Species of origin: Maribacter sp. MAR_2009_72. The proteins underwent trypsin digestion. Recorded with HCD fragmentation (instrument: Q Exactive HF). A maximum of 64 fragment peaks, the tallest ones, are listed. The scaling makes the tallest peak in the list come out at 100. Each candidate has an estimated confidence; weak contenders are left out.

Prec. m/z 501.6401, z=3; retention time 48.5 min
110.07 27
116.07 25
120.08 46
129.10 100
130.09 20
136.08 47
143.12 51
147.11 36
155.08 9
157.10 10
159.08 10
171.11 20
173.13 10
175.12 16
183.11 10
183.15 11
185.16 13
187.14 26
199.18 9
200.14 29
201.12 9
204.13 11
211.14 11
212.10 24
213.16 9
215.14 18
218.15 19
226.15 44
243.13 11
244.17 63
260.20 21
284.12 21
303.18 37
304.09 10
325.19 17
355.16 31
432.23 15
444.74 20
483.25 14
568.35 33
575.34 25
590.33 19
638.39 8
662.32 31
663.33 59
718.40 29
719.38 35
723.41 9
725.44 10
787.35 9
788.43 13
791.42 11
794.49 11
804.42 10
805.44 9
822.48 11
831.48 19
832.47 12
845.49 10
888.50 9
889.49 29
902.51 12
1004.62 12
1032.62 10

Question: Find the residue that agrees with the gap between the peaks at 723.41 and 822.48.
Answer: The residue mass of valine (V) is 99.07, which matches the gap of 99.07.

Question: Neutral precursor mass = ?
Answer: The value is 1501.898 Da, the product of (m/z − 1.00728) and 3.

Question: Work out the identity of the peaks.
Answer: 147.11: y1 +K, 244.17: y2 +P, 568.35: y5 +PNI, 638.39: y11++, 723.41: b6, 822.48: b7 +V, 1032.62: b9 +LP, 129.10: y1-H2O, 130.09: y1-NH3, 226.15: y2-H2O, 200.14: a2, 794.49: a7, 1004.62: a9

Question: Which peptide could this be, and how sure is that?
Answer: NLERPLVLPNIPK (firm, 99%)

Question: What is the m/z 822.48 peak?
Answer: It is b7 at m/z 822.48: the first 7 residues (NLERPLV), charge 1+.

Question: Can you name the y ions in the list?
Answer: y1, y2, y5 and y11.

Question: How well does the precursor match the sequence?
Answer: The theoretical m/z is 501.6400, which gives an error of +0.3 ppm.

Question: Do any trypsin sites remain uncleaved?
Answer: Missed sites: 0.